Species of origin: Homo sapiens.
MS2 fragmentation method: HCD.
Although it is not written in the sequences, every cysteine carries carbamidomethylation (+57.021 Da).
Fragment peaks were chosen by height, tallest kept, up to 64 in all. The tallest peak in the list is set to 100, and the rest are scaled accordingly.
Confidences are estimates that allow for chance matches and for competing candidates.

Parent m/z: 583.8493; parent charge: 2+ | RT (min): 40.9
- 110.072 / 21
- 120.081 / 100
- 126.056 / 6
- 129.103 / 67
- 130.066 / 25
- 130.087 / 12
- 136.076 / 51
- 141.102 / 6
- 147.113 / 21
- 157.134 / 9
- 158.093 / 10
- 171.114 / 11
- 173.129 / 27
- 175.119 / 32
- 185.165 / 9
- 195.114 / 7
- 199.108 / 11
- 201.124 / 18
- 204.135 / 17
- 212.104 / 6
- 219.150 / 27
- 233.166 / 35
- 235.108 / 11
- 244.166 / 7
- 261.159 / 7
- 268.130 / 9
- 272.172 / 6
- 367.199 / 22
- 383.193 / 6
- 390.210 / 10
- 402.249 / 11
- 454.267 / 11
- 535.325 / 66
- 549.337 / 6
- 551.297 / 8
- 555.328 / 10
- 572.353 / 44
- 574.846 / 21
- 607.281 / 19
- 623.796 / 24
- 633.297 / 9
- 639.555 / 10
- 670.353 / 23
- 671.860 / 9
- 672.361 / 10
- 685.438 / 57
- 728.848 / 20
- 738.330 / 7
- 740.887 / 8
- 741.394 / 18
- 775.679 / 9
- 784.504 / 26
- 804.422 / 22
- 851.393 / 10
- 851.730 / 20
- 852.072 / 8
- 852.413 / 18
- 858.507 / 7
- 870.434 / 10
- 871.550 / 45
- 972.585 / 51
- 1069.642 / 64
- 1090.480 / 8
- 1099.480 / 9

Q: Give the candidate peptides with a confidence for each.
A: PPTSVLGLGGLR, secure

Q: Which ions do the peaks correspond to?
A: y1 +R (175.119), y4 +GGL (402.249), y6 +GL (572.353), y7 +L (685.438), y8 +V (784.504), y10 +TS (972.585), y11 +P (1069.642), y11^2 (535.325), b2 +PP (195.114), b4 +TS (383.193), y1-NH3 (158.093), y6-NH3 (555.328), precursor-H2O^2 (574.846)